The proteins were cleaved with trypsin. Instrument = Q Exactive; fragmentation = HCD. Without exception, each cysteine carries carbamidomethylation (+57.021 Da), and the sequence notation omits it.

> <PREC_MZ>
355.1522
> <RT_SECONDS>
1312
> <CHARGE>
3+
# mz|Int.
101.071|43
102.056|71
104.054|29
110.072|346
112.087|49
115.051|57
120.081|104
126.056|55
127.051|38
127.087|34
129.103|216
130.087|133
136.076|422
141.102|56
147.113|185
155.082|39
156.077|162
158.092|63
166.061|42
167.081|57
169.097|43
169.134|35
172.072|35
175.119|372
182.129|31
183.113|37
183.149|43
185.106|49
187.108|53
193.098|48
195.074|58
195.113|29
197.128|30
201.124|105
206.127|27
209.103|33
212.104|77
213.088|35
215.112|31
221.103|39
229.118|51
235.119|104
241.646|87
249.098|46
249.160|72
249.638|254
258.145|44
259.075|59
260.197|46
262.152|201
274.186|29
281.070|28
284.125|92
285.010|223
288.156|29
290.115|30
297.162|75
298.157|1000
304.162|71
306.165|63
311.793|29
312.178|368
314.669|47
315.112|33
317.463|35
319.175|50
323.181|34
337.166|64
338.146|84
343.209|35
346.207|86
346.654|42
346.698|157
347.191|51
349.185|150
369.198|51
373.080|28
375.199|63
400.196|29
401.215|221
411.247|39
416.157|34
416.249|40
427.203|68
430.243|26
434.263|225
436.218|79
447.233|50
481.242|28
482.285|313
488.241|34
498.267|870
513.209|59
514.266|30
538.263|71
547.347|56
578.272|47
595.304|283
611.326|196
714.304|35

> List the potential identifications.
DPHYDSSSR
Probability: 99%

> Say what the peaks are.
110.072 → imm H
112.087 → imm R-NH3
136.076 → imm Y
158.092 → y1-NH3
175.119 → y1
195.074 → b2-H2O
213.088 → b2
262.152 → y2
349.185 → y3
436.218 → y4
513.209 → b4
714.304 → y6

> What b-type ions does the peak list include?
b2 and b4.